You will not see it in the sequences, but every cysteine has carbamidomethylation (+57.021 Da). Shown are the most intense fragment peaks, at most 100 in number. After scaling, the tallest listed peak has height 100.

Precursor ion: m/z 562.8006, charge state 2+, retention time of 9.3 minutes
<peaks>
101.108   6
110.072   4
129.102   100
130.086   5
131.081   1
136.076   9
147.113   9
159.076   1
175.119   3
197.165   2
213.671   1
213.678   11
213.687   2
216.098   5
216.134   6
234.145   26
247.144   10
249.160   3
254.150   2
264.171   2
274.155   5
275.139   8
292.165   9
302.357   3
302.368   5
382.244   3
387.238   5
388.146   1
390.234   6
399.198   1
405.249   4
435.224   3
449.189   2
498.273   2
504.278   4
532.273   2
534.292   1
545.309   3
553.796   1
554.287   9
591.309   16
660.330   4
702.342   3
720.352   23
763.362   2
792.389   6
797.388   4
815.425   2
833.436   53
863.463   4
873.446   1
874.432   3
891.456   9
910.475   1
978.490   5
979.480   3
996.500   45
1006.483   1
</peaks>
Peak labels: y1 147.113; y2 234.145; y4 390.234; y5 504.278; y6 591.309; y7 720.352; y8 833.436; y9 996.500; b2 292.165; b3 405.249; b4 534.292; b7 792.389; b8 891.456; b9 978.490; y1-H2O 129.102; y1-NH3 130.086; y2-H2O 216.134; y7-H2O 702.342; y8-H2O 815.425; y9-NH3 979.480; b2-H2O 274.155; b2-NH3 275.139; b3-H2O 387.238; b8-H2O 873.446; b8-NH3 874.432; a1 101.108; a2 264.171; a8 863.463; precursor-H2O 2+ 553.796; precursor-NH3 2+ 554.287; internal ESNG 388.146; imm Y 136.076
Best hit: KYLESNGVSK (confidence 99%)
Chemical formula: C49H81N13O17 | Precursor error: -0.6 ppm | Matched intensity: 83% | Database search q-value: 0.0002 | Source protein: Large ribosomal subunit protein uL24 (rplX, Q5ZYN2) | Position in protein: 85-94 | Taxon: Legionella pneumophila | Precursor neutral mass: 1123.587 Da | Peptide ends: one end was not made by the enzyme | Stretches of unproven order: none

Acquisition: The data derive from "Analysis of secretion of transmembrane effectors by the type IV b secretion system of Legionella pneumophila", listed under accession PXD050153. Organism: Legionella pneumophila. Digested with trypsin. The peptide ions were fragmented by HCD; the mass spectrometer was Q Exactive.